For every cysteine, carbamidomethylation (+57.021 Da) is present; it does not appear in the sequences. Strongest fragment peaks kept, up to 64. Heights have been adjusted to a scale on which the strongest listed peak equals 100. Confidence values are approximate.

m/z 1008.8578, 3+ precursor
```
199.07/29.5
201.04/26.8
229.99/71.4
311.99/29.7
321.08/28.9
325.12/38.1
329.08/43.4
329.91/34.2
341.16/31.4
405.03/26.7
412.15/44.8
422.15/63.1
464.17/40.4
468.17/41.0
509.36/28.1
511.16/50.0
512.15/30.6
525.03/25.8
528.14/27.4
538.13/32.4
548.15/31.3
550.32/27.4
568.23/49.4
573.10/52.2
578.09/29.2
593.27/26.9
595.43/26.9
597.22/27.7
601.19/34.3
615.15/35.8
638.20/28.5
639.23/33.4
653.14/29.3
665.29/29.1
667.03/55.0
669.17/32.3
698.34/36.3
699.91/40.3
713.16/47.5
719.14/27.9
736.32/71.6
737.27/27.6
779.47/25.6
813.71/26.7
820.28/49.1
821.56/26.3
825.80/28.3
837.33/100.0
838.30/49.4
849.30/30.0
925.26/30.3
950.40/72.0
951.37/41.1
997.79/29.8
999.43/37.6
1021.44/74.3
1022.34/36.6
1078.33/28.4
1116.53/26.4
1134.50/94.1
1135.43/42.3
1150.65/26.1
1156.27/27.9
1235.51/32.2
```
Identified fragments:
| m/z | ion |
|---|---|
| 229.99 | b3 |
| 321.08 | y3 |
| 325.12 | b4-H2O |
| 405.03 | y4-NH3 |
| 422.15 | y4 |
| 511.16 | b6-NH3 or y10²⁺ |
| 528.14 | b6 |
| 638.20 | b8-H2O |
| 639.23 | b8-NH3 |
| 736.32 | y7 |
| 737.27 | y7 13C |
| 837.33 | y8 |
| 838.30 | y8 13C |
| 950.40 | y9 |
| 951.37 | y9 13C |
| 1021.44 | y10 |
| 1022.34 | y10 13C |
| 1078.33 | b11-NH3 |
| 1116.53 | y11-H2O |
| 1134.50 | y11 |
| 1135.43 | y11 13C |
Suggested sequence: SAALNAGAYEM(+15.99)VISGAGPTLLALTNSLTSSK [high]
PTMs: oxidation on M11 | Monoisotopic mass: 3023.5485 Da | Mass error: +1.0 ppm | Matched intensity: 42% | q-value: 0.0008 | Neutral mass: 3023.552 Da | Order taken from the database: S1-A3, L4-A6, G7-L20, N25-L27, S29-K31

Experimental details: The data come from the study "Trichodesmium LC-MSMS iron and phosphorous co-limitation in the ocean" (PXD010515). The sample under study is from Trichodesmium erythraeum IMS101. Sample details: strain: IMS101. Proteolytic enzyme: trypsin. Data acquired on Orbitrap Fusion. Fragment m/z values are accurate only to about 0.5.